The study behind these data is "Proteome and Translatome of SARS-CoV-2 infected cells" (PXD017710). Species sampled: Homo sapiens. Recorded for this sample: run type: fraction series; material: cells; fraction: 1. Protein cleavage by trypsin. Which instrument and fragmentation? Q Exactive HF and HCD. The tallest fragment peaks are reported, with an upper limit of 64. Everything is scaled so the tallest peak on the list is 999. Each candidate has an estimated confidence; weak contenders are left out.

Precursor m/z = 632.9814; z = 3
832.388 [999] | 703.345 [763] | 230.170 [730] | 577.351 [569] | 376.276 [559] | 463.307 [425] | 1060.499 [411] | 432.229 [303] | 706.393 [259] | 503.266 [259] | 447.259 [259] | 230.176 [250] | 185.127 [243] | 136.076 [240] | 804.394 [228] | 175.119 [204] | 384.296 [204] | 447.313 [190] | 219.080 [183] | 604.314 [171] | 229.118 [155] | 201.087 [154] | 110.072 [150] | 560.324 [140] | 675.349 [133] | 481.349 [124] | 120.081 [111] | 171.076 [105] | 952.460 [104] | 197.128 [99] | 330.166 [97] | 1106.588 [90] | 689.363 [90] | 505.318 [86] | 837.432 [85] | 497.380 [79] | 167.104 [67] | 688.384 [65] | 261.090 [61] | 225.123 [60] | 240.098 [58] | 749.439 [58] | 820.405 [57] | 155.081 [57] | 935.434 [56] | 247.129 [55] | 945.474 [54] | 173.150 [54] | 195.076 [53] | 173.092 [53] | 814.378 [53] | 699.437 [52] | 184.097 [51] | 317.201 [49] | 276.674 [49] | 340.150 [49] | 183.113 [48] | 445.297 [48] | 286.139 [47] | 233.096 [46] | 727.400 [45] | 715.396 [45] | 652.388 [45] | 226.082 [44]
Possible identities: {"[TMT6plex]-SDAEAEIDMENSK[TMT6plex]": "high"}
Precursor error: +1.9 ppm | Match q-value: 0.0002 | Protein match: Talin-2 (TLN2, Q9Y4G6) | Measured neutral mass: 1895.922 Da | Residues the ladder does not order: E4-A5
What each peak is:
832.388 [999] <b(6)> | 703.345 [763] <b(5)> | 230.170 [730] <cleaved tag> | 577.351 [569] <y(3)> | 376.276 [559] <y(1)> | 463.307 [425] <y(2)> | 1060.499 [411] <b(8)> | 432.229 [303] <b(2)> | 706.393 [259] <y(4)> | 503.266 [259] <b(3)> | 447.259 [259] <?> | 230.176 [250] <?> | 185.127 [243] <?> | 136.076 [240] <?> | 804.394 [228] <a(6)> | 175.119 [204] <?> | 384.296 [204] <?> | 447.313 [190] <?> | 219.080 [183] <?> | 604.314 [171] <?> | 229.118 [155] <internal ID> | 201.087 [154] <internal AE> | 110.072 [150] <?> | 560.324 [140] <y(3)-17> | 675.349 [133] <a(5)> | 481.349 [124] <?> | 120.081 [111] <?> | 171.076 [105] <?> | 952.460 [104] <y(6)> | 197.128 [99] <?> | 330.166 [97] <?> | 1106.588 [90] <?> | 689.363 [90] <y(4)-17> | 505.318 [86] <?> | 837.432 [85] <y(5)> | 497.380 [79] <?> | 167.104 [67] <?> | 688.384 [65] <y(4)-18> | 261.090 [61] <internal ME> | 225.123 [60] <?> | 240.098 [58] <?> | 749.439 [58] <?> | 820.405 [57] <y(5)-17> | 155.081 [57] <?> | 935.434 [56] <y(6)-17> | 247.129 [55] <?> | 945.474 [54] <b(7)> | 173.150 [54] <?> | 195.076 [53] <?> | 173.092 [53] <internal AE-28> | 814.378 [53] <b(6)-18> | 699.437 [52] <?> | 184.097 [51] <?> | 317.201 [49] <b(1)> | 276.674 [49] <?> | 340.150 [49] <?> | 183.113 [48] <?> | 445.297 [48] <y(2)-18> | 286.139 [47] <?> | 233.096 [46] <internal ME-28> | 727.400 [45] <?> | 715.396 [45] <?> | 652.388 [45] <?> | 226.082 [44] <?>